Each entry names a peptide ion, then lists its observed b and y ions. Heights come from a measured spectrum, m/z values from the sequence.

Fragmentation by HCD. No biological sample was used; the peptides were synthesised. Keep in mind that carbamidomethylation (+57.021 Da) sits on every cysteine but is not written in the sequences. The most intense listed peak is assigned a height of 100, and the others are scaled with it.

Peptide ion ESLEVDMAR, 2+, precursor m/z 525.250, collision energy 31
175.119  11 = y1
217.082  15 = b2
246.156  12 = y2
296.150  1 = y5^2
330.166  6 = b3
360.671  1 = y6^2
377.197  28 = y3
417.213  3 = y7^2
459.209  5 = b4
492.223  93 = y4
591.292  100 = y5
720.334  79 = y6
833.419  29 = y7
920.451  7 = y8

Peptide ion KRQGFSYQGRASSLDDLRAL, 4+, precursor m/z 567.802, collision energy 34
132.102  6 = y1
203.139  4 = y2
235.645  3 = b4^2
285.203  4 = b2
309.180  10 = b5^2
351.693  2 = y6^2
352.696  10 = b6^2
359.240  22 = y3
403.548  2 = b10^3
413.262  2 = b3
434.227  9 = b7^2
456.237  6 = b12^3
472.324  100 = y4
485.248  9 = b13^3
498.257  5 = b8^2
522.274  2 = y14^3
522.943  2 = b14^3
561.285  8 = b15^3
587.351  34 = y5
599.627  5 = b16^3
600.308  8 = y16^3
604.818  2 = b10^2
608.836  1 = y11^2
617.352  8 = b5
637.347  34 = y12^2
640.336  1 = b11^2
683.852  6 = b12^2
689.356  2 = b18^3
701.376  47 = y13^2
702.378  57 = y6
704.384  14 = b6
714.035  5 = y19^3
727.368  20 = b13^2
782.908  19 = y14^2
783.910  10 = b14^2
826.424  15 = y15^2
841.424  4 = b15^2
867.447  2 = b7
898.937  3 = b16^2
899.958  2 = y16^2
902.494  1 = y8
989.526  1 = y9
1060.563  1 = y10

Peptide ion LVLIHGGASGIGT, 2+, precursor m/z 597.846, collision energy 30
120.066  85 = y1
177.087  84 = y2
213.160  44 = b2
290.171  2 = y3
326.244  25 = b3
347.193  2 = y4
434.225  2 = y5
439.328  5 = b4
453.264  11 = b10^2
562.283  4 = y7
576.387  20 = b5
633.408  7 = b6
690.430  5 = b7
756.363  7 = y9
761.467  20 = b8
848.499  11 = b9
869.448  5 = y10
905.520  100 = b10
982.532  20 = y11
1018.604  69 = b11

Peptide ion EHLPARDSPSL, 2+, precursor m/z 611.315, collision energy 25
267.109  40 = b2
316.187  6 = y3
380.193  49 = b3
403.219  2 = y4
478.264  2 = y9^2
545.767  5 = b10^2
546.793  7 = y10^2
842.437  100 = y8
906.443  4 = b8
955.521  35 = y9

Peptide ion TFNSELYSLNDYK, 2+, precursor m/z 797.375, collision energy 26
147.113  7 = y1
249.123  45 = b2
310.176  18 = y2
363.166  15 = b3
425.203  10 = y3
450.198  10 = b4
539.246  23 = y4
579.241  11 = b5
652.330  16 = y5
673.317  4 = y11^2
692.325  9 = b6
739.362  75 = y6
746.851  2 = y12^2
855.388  4 = b7
902.425  100 = y7
1015.509  75 = y8
1144.552  29 = y9
1231.584  42 = y10
1345.627  62 = y11

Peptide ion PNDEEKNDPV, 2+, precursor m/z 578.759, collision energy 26
212.103  18 = b2
215.139  100 = y2
327.130  13 = b3
330.166  10 = y3
471.694  11 = b8^2
520.220  14 = b9^2
572.304  8 = y5
585.215  7 = b5
701.346  11 = y6
713.310  7 = b6
830.389  7 = y7
942.380  71 = b8
945.416  30 = y8
1059.459  25 = y9

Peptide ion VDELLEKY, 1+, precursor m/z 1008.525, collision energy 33
215.103  28 = b2
310.176  36 = y2
344.145  100 = b3
439.219  20 = y3
457.229  56 = b4
552.303  14 = y4
570.313  17 = b5
665.387  5 = y5
699.356  6 = b6
794.429  7 = y6
827.451  2 = b7
909.456  1 = y7

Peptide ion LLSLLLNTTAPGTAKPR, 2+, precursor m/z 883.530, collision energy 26
272.172  29 = y2
314.207  14 = b3
427.292  29 = b4
540.376  43 = b5
726.426  100 = y7
770.446  29 = y15^2
797.463  43 = y8
898.510  43 = y9
999.558  29 = y10
1113.601  71 = y11
1226.685  57 = y12

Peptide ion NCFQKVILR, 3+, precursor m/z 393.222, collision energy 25
175.119  12 = y1
201.147  6 = y3^2
250.681  4 = y4^2
275.081  15 = b2
288.203  61 = y2
314.729  11 = y5^2
378.758  7 = y6^2
401.287  100 = y3
422.149  5 = b3
452.292  46 = y7^2
500.355  37 = y4
532.308  56 = y8^2
550.208  5 = b4
628.450  19 = y5
678.303  3 = b5
756.509  5 = y6
777.371  2 = b6

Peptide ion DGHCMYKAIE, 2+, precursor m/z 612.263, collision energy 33
148.060  44 = y1
173.056  2 = b2
261.145  54 = y2
310.115  75 = b3
332.182  3 = y3
446.676  10 = b7^2
460.277  18 = y4
470.145  53 = b4
482.194  100 = b8^2
526.239  19 = y8^2
538.736  18 = b9^2
554.749  4 = y9^2
601.186  52 = b5
623.340  8 = y5
754.380  5 = y6
764.249  61 = b6
892.344  16 = b7
914.411  10 = y7
963.381  25 = b8
1076.465  2 = b9